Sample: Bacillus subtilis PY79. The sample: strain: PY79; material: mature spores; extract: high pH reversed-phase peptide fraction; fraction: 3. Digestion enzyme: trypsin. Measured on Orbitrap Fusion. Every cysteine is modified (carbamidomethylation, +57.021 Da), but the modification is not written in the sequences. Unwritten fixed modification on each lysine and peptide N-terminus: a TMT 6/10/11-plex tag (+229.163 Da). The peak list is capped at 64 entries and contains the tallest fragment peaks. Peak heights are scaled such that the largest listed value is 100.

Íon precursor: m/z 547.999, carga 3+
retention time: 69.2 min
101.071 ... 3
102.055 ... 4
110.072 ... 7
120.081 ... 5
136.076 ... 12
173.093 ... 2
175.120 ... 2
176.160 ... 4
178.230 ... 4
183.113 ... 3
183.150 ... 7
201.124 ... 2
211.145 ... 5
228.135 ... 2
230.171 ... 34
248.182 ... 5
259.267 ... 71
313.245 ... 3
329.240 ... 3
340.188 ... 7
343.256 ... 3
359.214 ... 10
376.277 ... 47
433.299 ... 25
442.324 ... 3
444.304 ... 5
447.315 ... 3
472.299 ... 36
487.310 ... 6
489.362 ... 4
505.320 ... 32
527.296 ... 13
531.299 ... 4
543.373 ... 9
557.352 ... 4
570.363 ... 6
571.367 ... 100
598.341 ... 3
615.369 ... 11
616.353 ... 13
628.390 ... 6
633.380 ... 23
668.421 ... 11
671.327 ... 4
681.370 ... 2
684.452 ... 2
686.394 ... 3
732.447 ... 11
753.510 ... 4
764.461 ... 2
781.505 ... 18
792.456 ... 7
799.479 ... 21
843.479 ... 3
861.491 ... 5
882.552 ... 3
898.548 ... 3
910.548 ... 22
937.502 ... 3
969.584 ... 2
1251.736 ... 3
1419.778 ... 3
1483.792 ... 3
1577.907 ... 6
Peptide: ELVPIEVQEK
How sure: 99%
Elemental formula: C69[13C]8H130N14[15N]2O22; Monoisotopic mass: 1640.9755 Da; Bond coverage: 9 of 9; Observed mass: 1640.975 Da; Order not shown by the fragments: none
Peak identities: 571.367 -> b3, 376.277 -> y1, 472.299 -> b2, 230.171 -> tag ion, 505.320 -> y2, 633.380 -> y3, 910.548 -> b6, 781.505 -> b5, 616.353 -> y3-17, 615.369 -> y3-18, 732.447 -> y4, 668.421 -> b4, 359.214 -> b1, 543.373 -> a3, 183.150 -> internal PI-28, 340.188 -> internal PIE, 487.310 -> y2-18, 861.491 -> y5, 444.304 -> a2, 211.145 -> internal PI, 102.055 -> immonium E, 753.510 -> a5, 843.479 -> y5-18, 882.552 -> a6, 101.071 -> immonium Q, 228.135 -> internal VQ